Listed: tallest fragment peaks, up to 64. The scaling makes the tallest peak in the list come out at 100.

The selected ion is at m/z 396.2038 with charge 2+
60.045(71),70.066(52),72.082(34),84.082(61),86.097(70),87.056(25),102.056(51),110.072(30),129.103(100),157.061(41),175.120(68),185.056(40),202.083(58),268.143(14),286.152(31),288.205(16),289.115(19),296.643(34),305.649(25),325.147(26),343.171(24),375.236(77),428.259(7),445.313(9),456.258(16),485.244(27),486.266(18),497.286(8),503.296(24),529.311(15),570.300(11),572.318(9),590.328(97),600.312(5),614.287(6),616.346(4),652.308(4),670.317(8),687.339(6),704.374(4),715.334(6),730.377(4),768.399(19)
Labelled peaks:
175.120: y1
288.205: y2
375.236: y3
503.296: y4
590.328: y5
704.374: y6
202.083: b2
289.115: b3
486.266: y4-NH3
572.318: y5-H2O
687.339: y6-NH3
185.056: b2-NH3
60.045: a1
86.097: L/I immonium
87.056: N immonium
Peptide call: SNSQSLR, probability 99%
Modifications: none | Precursor error: -0.4 ppm | Backbone bonds with an ion: 6 of 6 | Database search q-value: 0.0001 | Precursor neutral mass: 790.393 Da
Probable second peptide in the scan: RDAINSPERK (3+), giving b4 456.258, y4 529.311, b5 570.300, y5 616.346

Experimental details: This sample is of Mus musculus origin. Sample conditions: material: nuclear extract; extract: GFP-trap immunoprecipitate. The digest was prepared with trypsin. Precursors were fragmented using HCD; instrument: Q Exactive HF-X.